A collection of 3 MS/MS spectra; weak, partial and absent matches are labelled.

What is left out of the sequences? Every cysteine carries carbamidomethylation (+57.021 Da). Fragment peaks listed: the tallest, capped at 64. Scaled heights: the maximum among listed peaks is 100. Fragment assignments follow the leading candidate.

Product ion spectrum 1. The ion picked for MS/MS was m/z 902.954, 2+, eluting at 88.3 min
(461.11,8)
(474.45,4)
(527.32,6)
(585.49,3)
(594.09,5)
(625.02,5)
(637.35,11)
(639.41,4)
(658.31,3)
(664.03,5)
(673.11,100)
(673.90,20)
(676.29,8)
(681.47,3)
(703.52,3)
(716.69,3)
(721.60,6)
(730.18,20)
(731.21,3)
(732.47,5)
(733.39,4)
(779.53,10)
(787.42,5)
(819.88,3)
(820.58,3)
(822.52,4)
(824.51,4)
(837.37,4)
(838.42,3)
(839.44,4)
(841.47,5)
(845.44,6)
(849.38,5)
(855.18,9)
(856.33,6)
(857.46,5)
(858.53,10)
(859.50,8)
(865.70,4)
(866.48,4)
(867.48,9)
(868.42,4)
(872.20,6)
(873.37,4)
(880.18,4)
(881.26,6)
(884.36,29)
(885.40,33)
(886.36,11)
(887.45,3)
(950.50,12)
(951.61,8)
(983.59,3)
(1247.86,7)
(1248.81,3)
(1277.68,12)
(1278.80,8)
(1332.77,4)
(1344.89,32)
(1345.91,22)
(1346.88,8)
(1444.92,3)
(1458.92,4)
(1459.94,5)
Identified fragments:
b4+	461.11
y4+	474.45
y5+ or b6-H2O+	637.35
y12++	673.11
y13++	730.18
y14++	779.53
y7+	822.52
b8-H2O+	837.37
b8+	855.18
b8+ iso1	856.33
y8+	950.50
y8+ iso1	951.61
b9+	983.59
y12+	1344.89
y12+ iso1	1345.91
Plausible peptides:
  SCVNPPTVQNAYIVSR (confidence 99%)

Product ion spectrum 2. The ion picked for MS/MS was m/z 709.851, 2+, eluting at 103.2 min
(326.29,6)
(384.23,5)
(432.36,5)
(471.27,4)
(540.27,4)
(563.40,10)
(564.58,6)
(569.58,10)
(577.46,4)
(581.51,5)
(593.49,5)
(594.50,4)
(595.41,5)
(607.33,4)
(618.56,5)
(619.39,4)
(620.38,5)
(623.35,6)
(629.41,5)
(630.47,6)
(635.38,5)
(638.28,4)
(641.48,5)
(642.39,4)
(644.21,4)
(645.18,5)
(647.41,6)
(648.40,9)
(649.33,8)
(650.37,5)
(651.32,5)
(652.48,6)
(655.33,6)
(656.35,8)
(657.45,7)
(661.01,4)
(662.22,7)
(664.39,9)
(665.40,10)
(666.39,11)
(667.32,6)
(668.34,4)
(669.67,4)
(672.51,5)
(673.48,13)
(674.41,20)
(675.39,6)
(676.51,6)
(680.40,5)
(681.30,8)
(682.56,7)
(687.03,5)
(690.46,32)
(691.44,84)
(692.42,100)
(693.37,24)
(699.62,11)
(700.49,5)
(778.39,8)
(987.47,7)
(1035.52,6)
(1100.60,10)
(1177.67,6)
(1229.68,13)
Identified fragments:
b5+	384.23
y4+	432.36
b6+	471.27
y5+	563.40
b8-H2O+	623.35
b8+	641.48
y6-NH3+	647.41
y6+	664.39
y7+	778.39
b11+	987.47
y10+	1035.52
b12+	1100.60
y12+	1177.67
b13+	1229.68
Plausible peptides:
  AAVAASGLNTMLEGN (confidence 90%)

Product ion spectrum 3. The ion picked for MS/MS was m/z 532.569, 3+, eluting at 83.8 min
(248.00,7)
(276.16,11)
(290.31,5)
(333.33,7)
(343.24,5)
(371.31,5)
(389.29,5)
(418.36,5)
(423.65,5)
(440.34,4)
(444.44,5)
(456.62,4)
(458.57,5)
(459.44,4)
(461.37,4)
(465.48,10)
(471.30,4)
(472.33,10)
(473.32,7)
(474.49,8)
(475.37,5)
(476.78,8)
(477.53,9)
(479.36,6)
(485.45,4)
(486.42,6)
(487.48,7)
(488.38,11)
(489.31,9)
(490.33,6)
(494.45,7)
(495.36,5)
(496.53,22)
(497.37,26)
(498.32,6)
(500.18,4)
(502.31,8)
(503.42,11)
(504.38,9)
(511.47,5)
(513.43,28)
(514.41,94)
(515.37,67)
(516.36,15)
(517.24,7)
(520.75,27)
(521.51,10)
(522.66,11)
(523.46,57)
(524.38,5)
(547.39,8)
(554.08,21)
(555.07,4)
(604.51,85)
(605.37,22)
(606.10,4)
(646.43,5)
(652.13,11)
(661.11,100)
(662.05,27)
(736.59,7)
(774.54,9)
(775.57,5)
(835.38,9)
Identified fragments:
y2+	276.16
y3+	389.29
b4-H2O+	471.30
b4-NH3+	472.33
b10++	604.51
b11++	661.11
Plausible peptides:
  NCLTN[Deamidated]FHGM[Oxidation]DLTR (confidence 30%)
  N[Deamidated]CLTNFHGM[Oxidation]DLTR (confidence 15%)

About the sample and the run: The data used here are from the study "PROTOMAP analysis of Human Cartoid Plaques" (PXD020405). Taxon: Homo sapiens. The enzyme used for digestion was trypsin. How were the ions fragmented? By CID. Fragment masses are of low resolution, good to about 0.5 m/z.